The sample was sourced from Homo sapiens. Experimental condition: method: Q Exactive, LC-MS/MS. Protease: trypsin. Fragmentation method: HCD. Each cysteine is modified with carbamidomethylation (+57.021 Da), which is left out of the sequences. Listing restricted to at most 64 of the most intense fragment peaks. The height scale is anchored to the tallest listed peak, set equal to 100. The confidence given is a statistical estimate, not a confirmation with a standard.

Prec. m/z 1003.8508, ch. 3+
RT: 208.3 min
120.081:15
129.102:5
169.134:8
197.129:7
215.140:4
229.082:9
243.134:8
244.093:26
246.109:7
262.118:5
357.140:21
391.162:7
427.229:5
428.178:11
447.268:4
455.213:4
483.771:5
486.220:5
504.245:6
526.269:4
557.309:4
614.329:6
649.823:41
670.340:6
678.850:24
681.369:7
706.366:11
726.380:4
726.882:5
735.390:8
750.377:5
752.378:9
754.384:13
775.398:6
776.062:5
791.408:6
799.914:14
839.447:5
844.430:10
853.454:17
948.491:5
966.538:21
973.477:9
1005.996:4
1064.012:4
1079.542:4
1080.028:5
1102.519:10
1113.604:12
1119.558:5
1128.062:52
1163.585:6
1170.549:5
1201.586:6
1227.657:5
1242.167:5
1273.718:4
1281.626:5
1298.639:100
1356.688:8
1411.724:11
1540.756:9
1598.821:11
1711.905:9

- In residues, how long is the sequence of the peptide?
  Number of residues: 27.

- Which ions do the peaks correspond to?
  m/z 447.268: y4
m/z 681.369: y6
m/z 844.430: y7
m/z 973.477: y8
m/z 1102.519: y9
m/z 1201.586: y10
m/z 1298.639: y11
m/z 649.823: y11 2+
m/z 1411.724: y12
m/z 706.366: y12 2+
m/z 1540.756: y13
m/z 526.269: b6
m/z 754.384: b8
m/z 853.454: b9
m/z 427.229: b9 2+
m/z 966.538: b10
m/z 483.771: b10 2+
m/z 1113.604: b11
m/z 557.309: b11 2+
m/z 1227.657: b12
m/z 614.329: b12 2+
m/z 1356.688: b13
m/z 678.850: b13 2+
m/z 735.390: b14 2+
m/z 1598.821: b15
m/z 799.914: b15 2+
m/z 1711.905: b16
m/z 129.102: y1-H2O
m/z 670.340: b13-NH3 2+
m/z 726.380: b14-H2O 2+
m/z 726.882: b14-NH3 2+
m/z 791.408: b15-NH3 2+
m/z 169.134: internal-PV-CO
m/z 197.129: internal-PV
m/z 215.140: internal-EL-CO
m/z 243.134: internal-EL
m/z 244.093: internal-NE
m/z 262.118: internal-FN
m/z 391.162: internal-FNE
m/z 455.213: internal-PVEE
m/z 486.220: internal-NELE
m/z 504.245: internal-LFNE
m/z 120.081: imm F

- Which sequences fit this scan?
  GPARSGVEVLFNELEIPVEEYSFGRSK
Reliability: very strong, 99%

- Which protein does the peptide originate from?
  Unconventional myosin-Ib (MYO1B, O43795), residues 658 to 684.

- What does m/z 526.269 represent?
  The m/z 526.269 peak is b6, meaning the first 6 residues (GPARSG), charge 1+.

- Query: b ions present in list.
  b6, b8, b9, b10, b11, b12, b13, b14, b15 and b16.